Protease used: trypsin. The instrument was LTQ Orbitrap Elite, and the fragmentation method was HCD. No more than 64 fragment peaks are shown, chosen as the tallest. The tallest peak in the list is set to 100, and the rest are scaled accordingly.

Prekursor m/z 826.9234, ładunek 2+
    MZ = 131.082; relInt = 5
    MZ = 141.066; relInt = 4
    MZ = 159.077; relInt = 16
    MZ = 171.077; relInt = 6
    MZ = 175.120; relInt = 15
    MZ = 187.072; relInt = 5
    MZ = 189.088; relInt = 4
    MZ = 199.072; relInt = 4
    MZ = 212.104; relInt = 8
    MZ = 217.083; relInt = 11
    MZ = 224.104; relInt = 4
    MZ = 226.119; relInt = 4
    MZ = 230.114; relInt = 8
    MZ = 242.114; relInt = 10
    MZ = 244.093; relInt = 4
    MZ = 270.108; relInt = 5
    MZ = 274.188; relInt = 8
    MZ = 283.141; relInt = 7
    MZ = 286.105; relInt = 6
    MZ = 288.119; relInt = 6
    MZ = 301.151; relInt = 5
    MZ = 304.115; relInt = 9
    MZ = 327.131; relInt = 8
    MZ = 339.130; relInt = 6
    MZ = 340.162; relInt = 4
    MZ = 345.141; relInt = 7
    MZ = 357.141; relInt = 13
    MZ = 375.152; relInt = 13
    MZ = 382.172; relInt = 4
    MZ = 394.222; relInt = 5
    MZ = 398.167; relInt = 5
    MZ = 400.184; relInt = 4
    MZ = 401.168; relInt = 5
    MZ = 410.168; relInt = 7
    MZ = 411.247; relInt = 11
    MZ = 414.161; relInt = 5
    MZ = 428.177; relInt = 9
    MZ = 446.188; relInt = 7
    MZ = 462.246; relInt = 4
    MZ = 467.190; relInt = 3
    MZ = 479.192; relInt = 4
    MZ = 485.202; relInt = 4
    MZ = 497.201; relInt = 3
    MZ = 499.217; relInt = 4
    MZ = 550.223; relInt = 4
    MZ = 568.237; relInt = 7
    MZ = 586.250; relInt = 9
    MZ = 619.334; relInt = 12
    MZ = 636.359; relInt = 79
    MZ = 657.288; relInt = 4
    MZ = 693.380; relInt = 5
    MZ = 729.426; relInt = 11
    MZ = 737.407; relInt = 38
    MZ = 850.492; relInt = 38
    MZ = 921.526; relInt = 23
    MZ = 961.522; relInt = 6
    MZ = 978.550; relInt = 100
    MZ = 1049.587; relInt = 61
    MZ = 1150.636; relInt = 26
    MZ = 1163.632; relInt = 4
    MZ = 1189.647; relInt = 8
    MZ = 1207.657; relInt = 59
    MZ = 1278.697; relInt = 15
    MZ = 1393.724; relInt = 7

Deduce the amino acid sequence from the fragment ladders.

The precursor ion at m/z 826.9234 carries charge 2+, so its neutral mass is 1651.832 Da.

y ions: C-terminus first, starting mass water plus a proton (19.018):
y1 175.120: +156.102 = R
y2 274.188: +99.068 = V
y3 411.247: +137.059 = H
y5 636.359: +225.112 = maybe P + Q; order not shown
y6 737.407: +101.048 = T
y7 850.492: +113.085 = L/I
y8 921.526: +71.034 = A
y9 978.550: +57.024 = G
y10 1049.587: +71.037 = A
y11 1150.636: +101.049 = T
y12 1207.657: +57.021 = G
y13 1278.697: +71.040 = A
y14 1393.724: +115.027 = D
The gap from the last y ion to the whole peptide (MH+) is 259.12, which corresponds to maybe C + R, or K + M, or M + Q; order not shown

b series (read from the N-terminus; start 1.007, a proton):
b2 159.077: +158.070 = maybe A + S, or G + T; order not shown
b4 375.152: +216.075 = maybe C + L/I, or D + T, or E + S; order not shown
b5 446.188: +71.036 = A

Given the precursor mass, the b ion at 159.077 and the y ion at 1393.724 break bonds that are 101.05 apart: T

Sequence with mass gaps: {158.070}TDAGTAGALT{225.112}HVR. Read L as L or I.

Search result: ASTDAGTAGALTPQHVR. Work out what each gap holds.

Gap 158.070 -> AS (158.069)
Gap 225.112 -> PQ (225.111)
The whole peptide comes to 1651.828 Da, against 1651.832 measured.

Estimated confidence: near certain, 99%
Fragment assignments: y(1) = 175.120; y(2) = 274.188; y(3) = 411.247; y(5) = 636.359; y(6) = 737.407; y(7) = 850.492; y(8) = 921.526; y(9) = 978.550; y(10) = 1049.587; y(11) = 1150.636; y(12) = 1207.657; y(13) = 1278.697; y(14) = 1393.724; b(2) = 159.077; b(4) = 375.152; b(5) = 446.188; y(3)-NH3 = 394.222; y(5)-NH3 = 619.334; y(9)-NH3 = 961.522; y(12)-H2O = 1189.647; b(2)-H2O = 141.066; b(3)-H2O = 242.114; b(4)-H2O = 357.141; b(5)-H2O = 428.177; b(6)-H2O = 485.202; b(7)-H2O = 586.250; b(8)-H2O = 657.288; a(2) = 131.082; ST-H2O internal = 171.077; DA internal = 187.072; ST internal = 189.088; TD-H2O internal = 199.072; AGT-H2O internal = 212.104; TD internal = 217.083; PQ internal = 226.119; AGT internal = 230.114; DAG internal = 244.093; TDA-H2O internal = 270.108; STD-H2O internal = 286.105; TDA internal = 288.119; AGTA internal = 301.151; STD internal = 304.115; TDAG internal = 345.141; PQHV internal = 462.246